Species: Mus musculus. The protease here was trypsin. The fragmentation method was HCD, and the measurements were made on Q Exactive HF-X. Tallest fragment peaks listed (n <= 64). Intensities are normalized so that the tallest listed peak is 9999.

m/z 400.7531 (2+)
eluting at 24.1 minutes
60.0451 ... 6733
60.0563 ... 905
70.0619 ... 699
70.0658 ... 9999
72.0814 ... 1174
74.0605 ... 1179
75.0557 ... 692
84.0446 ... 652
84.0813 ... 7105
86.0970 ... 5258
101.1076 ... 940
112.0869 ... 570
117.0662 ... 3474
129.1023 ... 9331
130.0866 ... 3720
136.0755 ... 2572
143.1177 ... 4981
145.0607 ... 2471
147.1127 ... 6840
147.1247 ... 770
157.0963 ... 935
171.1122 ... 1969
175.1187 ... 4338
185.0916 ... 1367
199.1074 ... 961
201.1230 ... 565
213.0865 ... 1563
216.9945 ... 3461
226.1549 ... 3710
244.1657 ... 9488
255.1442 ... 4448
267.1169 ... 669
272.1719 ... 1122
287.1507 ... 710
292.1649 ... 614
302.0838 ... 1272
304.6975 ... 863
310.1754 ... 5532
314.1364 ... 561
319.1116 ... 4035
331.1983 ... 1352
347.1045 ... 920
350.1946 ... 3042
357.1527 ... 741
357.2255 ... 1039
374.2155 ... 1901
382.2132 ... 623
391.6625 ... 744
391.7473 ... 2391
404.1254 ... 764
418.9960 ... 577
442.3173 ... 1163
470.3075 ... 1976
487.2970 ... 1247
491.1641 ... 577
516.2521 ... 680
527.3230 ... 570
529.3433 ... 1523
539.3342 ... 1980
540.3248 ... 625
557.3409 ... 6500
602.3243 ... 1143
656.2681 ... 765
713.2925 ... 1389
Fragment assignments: 147.1127 = y1, 244.1657 = y2, 331.1983 = y3, 357.2255 = b3, 470.3075 = b4, 557.3409 = b5, 129.1023 = y1-H2O, 130.0866 = y1-NH3, 226.1549 = y2-H2O, 539.3342 = b5-H2O, 442.3173 = a4, 529.3433 = a5, 391.7473 = p-H2O²⁺, 60.0451 = immonium S, 70.0658 = immonium P, 84.0813 = immonium K-NH3, 86.0970 = immonium L/I, 101.1076 = immonium K, 112.0869 = immonium R-NH3
Assignment: RSLLSPK
ID confidence: fairly high
Modified residues: none; Calculated monoisotopic mass: 799.4916 Da; Precursor mass error: +0.1 ppm; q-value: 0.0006; Residues the ladder does not order: R1-L3